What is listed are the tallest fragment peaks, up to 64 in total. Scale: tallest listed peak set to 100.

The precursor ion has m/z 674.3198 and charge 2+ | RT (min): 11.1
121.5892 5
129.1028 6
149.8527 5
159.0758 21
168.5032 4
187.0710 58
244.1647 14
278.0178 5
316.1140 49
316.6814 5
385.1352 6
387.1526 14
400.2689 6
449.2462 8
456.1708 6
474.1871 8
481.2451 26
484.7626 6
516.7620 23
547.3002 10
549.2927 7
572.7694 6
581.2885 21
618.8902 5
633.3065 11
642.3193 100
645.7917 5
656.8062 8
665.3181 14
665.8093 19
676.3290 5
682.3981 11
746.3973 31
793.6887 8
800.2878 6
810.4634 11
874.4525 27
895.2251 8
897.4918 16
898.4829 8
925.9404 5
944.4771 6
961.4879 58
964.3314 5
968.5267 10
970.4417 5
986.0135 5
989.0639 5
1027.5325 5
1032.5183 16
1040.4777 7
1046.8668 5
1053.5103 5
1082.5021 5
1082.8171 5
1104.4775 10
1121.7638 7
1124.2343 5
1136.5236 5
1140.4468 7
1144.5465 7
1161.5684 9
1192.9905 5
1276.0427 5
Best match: GEEASQAQM(ox)RPK
P(correct): 99%
Modifications: oxidation on M9; Molecular formula: C53H90N18O21S; Precursor mass error: +0.1 ppm; Explained intensity: 77%; Source protein: Dystonin (DST, Q03001); Protein positions: 5752-5763; Protein's organism: Homo sapiens; Order not fixed by the main ion series: G1-E2, A7-Q8, P11-K12
Ions assigned:
129.1028 y1-H2O
159.0758 a2
187.0710 b2
244.1647 y2
316.1140 b3
387.1526 b4
400.2689 y3
449.2462 y8-CH4SO 2+
456.1708 b5-H2O
474.1871 b5
481.2451 y8 2+
516.7620 y9 2+
547.3002 y4
572.7694 y10-NH3 2+
581.2885 y10 2+
642.3193 precursor-CH4SO 2+
665.3181 precursor-H2O 2+
665.8093 precursor-NH3 2+
682.3981 y6-CH4SO
746.3973 y6
810.4634 y7-CH4SO
874.4525 y7
897.4918 y8-CH4SO
944.4771 y8-NH3
961.4879 y8
968.5267 y9-CH4SO
1032.5183 y9
1040.4777 b10-CH4SO
1104.4775 b10
1144.5465 y10-NH3
1161.5684 y10

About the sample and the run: This sample is of Homo sapiens origin. Enzymatic digestion was performed using trypsin. Fragmentation | HCD.